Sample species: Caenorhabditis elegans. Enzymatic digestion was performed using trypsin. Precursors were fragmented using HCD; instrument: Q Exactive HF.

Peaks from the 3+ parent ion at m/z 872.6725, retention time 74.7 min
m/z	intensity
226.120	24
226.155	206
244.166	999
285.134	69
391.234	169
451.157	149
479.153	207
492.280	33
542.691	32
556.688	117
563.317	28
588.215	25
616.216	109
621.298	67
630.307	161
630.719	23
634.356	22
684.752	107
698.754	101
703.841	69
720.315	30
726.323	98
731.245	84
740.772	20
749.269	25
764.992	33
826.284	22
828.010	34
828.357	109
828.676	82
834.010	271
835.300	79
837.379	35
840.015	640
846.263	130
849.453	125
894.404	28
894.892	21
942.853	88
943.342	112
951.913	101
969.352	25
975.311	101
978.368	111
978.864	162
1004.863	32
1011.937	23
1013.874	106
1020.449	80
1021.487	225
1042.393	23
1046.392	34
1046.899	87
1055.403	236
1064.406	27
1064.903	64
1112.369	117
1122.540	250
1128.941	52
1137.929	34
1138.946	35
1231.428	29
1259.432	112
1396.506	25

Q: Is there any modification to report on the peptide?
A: Yes. Present: acetylation on the N-terminus and phosphorylation on S1.

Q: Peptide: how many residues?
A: The peptide has 23 residues.

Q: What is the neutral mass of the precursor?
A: 2614.996 Da, which is the difference m/z − 1.00728 multiplied by 3.

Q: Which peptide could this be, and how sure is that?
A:
#1 (+42.01)-S(+79.97)DDHHDDEHFHTGDSGAAATFPK - 0.99

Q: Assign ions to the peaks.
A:
226.16,y2-H2O
244.17,y2
285.13,internal HF
391.23,y3
479.15,b4-H3PO4
492.28,y4
556.69,b9-H3PO4^2
563.32,y5
616.22,b5-H3PO4
621.30,y13-H2O^2
630.31,y13^2
634.36,y6
698.75,b11-H3PO4^2
703.84,y14^2
726.32,y20^3
731.25,b6-H3PO4
749.27,b12-H3PO4^2
835.30,b14-H3PO4^2
840.02,precursor-H3PO4^3
846.26,b7-H3PO4
849.45,y9
894.40,y17^2
942.85,b17-H3PO4^2
951.91,y18^2
975.31,b8-H3PO4
978.37,b18-H3PO4^2
978.86,b18-H3PO4^2 isotope
1011.94,y19-NH3^2
1013.87,b19-H3PO4^2
1020.45,y19^2
1021.49,y11
1064.41,b20-H3PO4^2
1064.90,b20-H3PO4^2 isotope
1112.37,b9-H3PO4
1122.54,y12
1137.93,b21-H3PO4^2
1259.43,b10-H3PO4
1396.51,b11-H3PO4